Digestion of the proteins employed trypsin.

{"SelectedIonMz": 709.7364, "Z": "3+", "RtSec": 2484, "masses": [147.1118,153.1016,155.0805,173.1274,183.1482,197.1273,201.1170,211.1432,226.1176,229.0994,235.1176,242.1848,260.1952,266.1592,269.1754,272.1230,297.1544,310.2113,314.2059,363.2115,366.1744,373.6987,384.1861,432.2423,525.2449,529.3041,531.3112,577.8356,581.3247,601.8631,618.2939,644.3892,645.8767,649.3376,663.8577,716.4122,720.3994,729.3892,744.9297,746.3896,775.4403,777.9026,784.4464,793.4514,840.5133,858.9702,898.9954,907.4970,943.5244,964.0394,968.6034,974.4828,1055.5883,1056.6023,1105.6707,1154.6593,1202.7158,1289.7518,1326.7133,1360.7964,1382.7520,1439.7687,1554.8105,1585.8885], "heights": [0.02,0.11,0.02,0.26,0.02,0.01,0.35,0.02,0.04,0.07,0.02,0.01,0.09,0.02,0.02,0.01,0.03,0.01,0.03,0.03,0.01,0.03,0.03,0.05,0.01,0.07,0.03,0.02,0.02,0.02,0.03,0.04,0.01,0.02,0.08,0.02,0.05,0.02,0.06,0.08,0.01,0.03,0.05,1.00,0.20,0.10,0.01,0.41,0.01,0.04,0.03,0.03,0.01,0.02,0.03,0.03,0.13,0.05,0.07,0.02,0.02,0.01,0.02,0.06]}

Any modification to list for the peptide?
Negative.

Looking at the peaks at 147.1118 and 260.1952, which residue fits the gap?
The step is 113.0834; leucine or isoleucine (L/I) has residue mass 113.0841 and matches it.

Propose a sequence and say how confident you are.
SLLPMPGAASPHKPVLVGDLK, confident

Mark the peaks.
147.1118: y(1), 155.0805: int. PG, 173.1274: a(2), 183.1482: int. LP-CO, 197.1273: int. PV, 211.1432: int. LP, 226.1176: int. PGA, 229.0994: int. PM, 235.1176: int. PH, 242.1848: y(2)-H2O, 260.1952: y(2), 266.1592: y(5) 2+, 272.1230: int. VGD, 297.1544: int. PGAA, 310.2113: int. PVL, 314.2059: b(3), 363.2115: int. PHK, 384.1861: int. PGAAS, 432.2423: y(4), 525.2449: int. PMPGAA, 531.3112: y(5), 581.3247: int. PVLVGD, 601.8631: y(11) 2+, 644.3892: y(6), 716.4122: y(14) 2+, 744.9297: y(15) 2+, 784.4464: y(16)-H2O 2+, 793.4514: y(16) 2+, 840.5133: y(8), 858.9702: y(17) 2+, 907.4970: y(18) 2+, 964.0394: y(19) 2+, 968.6034: y(9), 1105.6707: y(10), 1202.7158: y(11), 1289.7518: y(12), 1360.7964: y(13), 1585.8885: y(16)

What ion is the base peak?
m/z 793.4514, ion y(16) 2+, the last 16 residues (PGAASPHKPVLVGDLK), charge 2+.

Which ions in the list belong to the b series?
b3.

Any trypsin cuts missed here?
None.

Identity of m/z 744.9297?
For m/z 744.9297, the assignment is y(15) 2+: the last 15 residues (GAASPHKPVLVGDLK), charge 2+.